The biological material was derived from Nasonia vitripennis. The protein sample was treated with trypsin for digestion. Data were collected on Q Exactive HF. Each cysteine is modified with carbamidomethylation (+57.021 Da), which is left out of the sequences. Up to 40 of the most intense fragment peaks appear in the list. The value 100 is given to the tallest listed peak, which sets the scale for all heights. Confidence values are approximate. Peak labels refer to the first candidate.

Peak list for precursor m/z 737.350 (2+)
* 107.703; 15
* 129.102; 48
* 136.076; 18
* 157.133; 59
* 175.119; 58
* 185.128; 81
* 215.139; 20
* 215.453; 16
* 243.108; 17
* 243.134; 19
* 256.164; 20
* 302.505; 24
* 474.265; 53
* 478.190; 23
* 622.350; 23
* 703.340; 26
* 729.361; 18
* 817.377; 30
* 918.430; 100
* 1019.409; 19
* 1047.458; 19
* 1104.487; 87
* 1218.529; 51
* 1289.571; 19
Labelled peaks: 175.119 is y1+ | 474.265 is y4+ | 703.340 is y6+ | 817.377 is y7+ | 918.430 is y8+ | 1047.458 is y9+ | 1104.487 is y10+ | 1218.529 is y11+ | 1289.571 is y12+ | 185.128 is b2+ | 256.164 is b3+ | 157.133 is a2+ | 215.139 is internal-LE-CO | 243.108 is internal-ANG | 243.134 is internal-LE
Rank 1: IAANGETNNDGLER
Probability correct: 99%
Modifications: none
Theoretical neutral mass: 1472.6855 Da
Intensity explained: 77%